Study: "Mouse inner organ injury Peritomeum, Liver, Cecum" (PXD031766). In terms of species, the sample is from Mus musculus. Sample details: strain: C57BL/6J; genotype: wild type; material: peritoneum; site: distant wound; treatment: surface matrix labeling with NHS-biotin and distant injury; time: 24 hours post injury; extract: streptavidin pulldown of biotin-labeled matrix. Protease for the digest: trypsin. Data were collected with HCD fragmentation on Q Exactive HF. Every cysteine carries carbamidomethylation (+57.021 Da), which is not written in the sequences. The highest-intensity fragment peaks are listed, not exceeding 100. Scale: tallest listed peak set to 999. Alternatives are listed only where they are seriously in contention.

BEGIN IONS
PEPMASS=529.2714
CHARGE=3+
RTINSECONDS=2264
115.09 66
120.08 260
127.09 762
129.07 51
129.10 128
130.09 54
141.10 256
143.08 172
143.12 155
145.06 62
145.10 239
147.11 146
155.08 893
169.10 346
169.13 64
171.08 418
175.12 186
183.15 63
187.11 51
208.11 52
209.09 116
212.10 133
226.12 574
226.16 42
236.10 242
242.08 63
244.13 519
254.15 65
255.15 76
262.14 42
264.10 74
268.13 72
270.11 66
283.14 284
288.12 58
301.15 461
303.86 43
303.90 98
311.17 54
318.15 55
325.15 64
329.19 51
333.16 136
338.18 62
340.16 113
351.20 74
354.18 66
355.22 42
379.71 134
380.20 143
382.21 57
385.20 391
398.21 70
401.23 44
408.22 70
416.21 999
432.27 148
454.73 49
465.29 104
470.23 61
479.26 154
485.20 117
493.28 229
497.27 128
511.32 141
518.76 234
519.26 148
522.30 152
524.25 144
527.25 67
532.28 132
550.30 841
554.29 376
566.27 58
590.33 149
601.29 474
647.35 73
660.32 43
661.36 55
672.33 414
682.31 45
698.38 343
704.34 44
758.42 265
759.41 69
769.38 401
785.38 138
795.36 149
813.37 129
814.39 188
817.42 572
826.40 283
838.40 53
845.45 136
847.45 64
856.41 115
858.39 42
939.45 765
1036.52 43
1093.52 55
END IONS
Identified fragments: 127.09 a2; 129.07 internal AG; 129.10 y1-H2O; 130.09 y1-NH3; 141.10 internal PA-CO; 143.08 internal P[Oxidation]G-CO; 147.11 y1; 155.08 b2; 169.10 internal PA; 171.08 internal P[Oxidation]G; 208.11 b3-H2O; 226.12 b3; 244.13 y2-H2O; 255.15 a4; 262.14 y2; 268.13 internal GPP[Oxidation]; 270.11 internal PGD; 283.14 b4; 301.15 y6++; 325.15 internal GPP[Oxidation]G; 340.16 internal GQPG; 354.18 internal PAGQ; 380.20 b5; 385.20 y8++; 398.21 y4-H2O; 416.21 y4; 470.23 y10++; 493.28 b6; 518.76 y11++; 522.30 a7; 524.25 internal P[Oxidation]GPAGQ; 527.25 y5-NH3; 532.28 b7-H2O; 550.30 b7; 601.29 y6; 647.35 b8; 672.33 y7; 769.38 y8; 817.42 b10; 826.40 y9; 939.45 y10; 1036.52 y11; 1093.52 y12
Best candidate: GPAGPIGPP[Oxidation]GPAGQPGDK
Posterior probability: 0.90
Competing matches: none
Modifications: oxidation on P9 | Mass error: +1.7 ppm | From protein: Collagen alpha-1(III) chain (Col3a1, P08121) | Taxon: Mus musculus | Neutral mass: 1584.792 Da | Order not shown by the fragments: G1-P2, G13-Q14, P15-G16